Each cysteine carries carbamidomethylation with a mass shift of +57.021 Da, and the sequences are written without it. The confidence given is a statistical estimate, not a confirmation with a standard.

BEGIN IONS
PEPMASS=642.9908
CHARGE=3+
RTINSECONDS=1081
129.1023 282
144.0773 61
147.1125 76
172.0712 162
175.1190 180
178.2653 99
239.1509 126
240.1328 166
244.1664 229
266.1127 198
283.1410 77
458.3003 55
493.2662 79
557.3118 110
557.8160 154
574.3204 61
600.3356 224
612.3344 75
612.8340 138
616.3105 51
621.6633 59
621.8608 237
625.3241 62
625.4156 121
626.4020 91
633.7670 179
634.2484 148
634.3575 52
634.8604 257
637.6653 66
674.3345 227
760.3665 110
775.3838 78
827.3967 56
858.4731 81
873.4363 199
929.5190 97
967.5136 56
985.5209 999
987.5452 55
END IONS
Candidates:
#1 KM(+15.99)EGHYVHAGNILGTQR (confidence 90%)
Chemical formula: C82H131N27O25S | Monoisotopic mass: 1925.9530 Da | Precursor error: -1.3 ppm | From protein: Large ribosomal subunit protein bL27m (Mrpl27, Q99N92) | Location: 55-71 | Organism: Mus musculus | Precursor neutral mass: 1925.951 Da | Residues whose order the peaks leave open: K1-H8, G10-I12, L13-Q16
Interpreted peaks: 175.1190: y1; 557.3118: y5-NH3; 574.3204: y5; 621.6633: p-CH4SO+++; 858.4731: y8; 929.5190: y9

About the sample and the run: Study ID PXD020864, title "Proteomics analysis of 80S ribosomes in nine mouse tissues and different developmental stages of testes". In terms of species, the sample is from Mus musculus. The sample: material: kidney; time: adult; extract: 80S ribosome (monosome) proteins. Protease used: trypsin. Spectra were acquired by HCD fragmentation; the instrument was Orbitrap Fusion Lumos.